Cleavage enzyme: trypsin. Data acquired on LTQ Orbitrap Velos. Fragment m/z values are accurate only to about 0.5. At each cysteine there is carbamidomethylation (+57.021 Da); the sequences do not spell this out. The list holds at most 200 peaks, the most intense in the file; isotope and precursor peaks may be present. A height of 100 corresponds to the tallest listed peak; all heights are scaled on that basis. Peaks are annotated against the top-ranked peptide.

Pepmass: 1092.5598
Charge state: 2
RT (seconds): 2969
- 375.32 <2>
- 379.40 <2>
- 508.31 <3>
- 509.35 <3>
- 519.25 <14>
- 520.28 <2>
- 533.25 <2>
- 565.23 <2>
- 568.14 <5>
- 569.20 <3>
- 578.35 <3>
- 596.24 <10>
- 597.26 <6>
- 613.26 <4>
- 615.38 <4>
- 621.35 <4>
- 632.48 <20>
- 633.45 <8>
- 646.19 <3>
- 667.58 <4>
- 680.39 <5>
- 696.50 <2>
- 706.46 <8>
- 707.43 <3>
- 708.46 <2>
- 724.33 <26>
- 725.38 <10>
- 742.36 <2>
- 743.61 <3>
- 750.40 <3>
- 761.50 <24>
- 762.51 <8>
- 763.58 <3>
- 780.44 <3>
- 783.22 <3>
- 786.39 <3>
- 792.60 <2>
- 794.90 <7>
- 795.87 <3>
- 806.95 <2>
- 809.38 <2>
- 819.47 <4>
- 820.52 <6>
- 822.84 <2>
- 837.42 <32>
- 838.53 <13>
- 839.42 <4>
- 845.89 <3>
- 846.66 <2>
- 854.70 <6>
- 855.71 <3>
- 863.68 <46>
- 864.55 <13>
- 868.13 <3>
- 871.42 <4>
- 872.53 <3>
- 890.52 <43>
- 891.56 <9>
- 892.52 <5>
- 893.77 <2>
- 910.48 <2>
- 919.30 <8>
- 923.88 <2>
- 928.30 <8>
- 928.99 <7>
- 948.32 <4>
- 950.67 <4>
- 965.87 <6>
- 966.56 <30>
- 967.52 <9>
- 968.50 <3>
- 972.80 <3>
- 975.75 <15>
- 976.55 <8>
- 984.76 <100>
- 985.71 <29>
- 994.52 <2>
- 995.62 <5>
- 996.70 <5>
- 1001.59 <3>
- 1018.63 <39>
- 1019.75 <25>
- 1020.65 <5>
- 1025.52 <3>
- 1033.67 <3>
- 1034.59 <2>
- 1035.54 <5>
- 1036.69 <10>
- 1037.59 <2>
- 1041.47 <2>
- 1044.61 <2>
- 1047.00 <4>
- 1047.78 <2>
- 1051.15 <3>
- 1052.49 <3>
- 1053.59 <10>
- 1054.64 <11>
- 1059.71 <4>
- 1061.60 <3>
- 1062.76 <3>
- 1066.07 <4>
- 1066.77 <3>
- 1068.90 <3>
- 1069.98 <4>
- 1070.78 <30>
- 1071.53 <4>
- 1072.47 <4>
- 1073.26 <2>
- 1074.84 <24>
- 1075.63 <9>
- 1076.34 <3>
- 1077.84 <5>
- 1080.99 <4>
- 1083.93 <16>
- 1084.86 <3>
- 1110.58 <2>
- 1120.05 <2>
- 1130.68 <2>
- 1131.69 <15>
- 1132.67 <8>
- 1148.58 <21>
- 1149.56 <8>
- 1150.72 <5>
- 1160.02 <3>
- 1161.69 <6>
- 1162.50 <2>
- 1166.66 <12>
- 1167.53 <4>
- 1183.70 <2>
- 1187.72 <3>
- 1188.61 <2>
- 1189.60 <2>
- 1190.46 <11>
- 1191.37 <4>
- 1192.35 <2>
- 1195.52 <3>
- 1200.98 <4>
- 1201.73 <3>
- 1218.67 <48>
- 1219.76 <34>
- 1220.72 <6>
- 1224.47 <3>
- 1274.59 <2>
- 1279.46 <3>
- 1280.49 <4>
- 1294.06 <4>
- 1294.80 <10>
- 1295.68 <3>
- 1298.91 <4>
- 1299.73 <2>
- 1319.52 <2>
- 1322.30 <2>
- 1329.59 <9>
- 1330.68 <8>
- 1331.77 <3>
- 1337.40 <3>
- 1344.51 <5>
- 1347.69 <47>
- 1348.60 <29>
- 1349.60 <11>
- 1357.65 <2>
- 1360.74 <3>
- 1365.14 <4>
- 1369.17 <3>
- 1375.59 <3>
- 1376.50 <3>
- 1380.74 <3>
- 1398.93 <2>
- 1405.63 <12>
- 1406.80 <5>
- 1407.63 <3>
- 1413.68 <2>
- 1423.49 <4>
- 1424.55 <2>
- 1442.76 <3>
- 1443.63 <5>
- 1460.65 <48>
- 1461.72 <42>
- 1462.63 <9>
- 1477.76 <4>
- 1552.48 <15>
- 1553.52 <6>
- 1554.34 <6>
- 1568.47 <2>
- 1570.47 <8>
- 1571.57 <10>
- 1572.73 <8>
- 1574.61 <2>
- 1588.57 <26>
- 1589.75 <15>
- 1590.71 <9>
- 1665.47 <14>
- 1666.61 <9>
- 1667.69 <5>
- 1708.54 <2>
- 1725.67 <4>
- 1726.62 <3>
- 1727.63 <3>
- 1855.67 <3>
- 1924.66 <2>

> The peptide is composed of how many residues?
A total of 19 residues.

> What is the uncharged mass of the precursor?
Neutral mass: 2183.105 Da; formula: (m/z − 1.00728) × 2.

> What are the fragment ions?
mz,ion
375.32,y3 +LSR
519.25,y5 +GS
632.48,y6 +L
761.50,y7 +E
890.52,y8 +E
1018.63,y9 +K
1131.69,y10 +L
1218.67,y11 +S
1347.69,y12 +E
1460.65,y13 +I
863.68,y15++ +HQ
928.30,y16++ +E
984.76,y17++ +L
596.24,b5
724.33,b6 +Q
837.42,b7 +I
966.56,b8 +E
1053.59,b9 +S
1166.66,b10 +L
1294.80,b11 +K
615.38,y6-NH3
1001.59,y9-NH3
975.75,y17-H2O++
578.35,b5-H2O
706.46,b6-H2O
819.47,b7-H2O
1035.54,b9-H2O
1148.58,b10-H2O
1405.63,b12-H2O
520.28,y5 13C
633.45,y6 13C
725.38,b6 13C
762.51,y7 13C
838.53,b7 13C
891.56,y8 13C
967.52,b8 13C
1019.75,y9 13C
1132.67,y10 13C
1167.53,b10 13C
1219.76,y11 13C
1295.68,b11 13C
1348.60,y12 13C
1461.72,y13 13C

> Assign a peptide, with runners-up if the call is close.
1. TDLEHQIESLKEELGSLSR, 0.99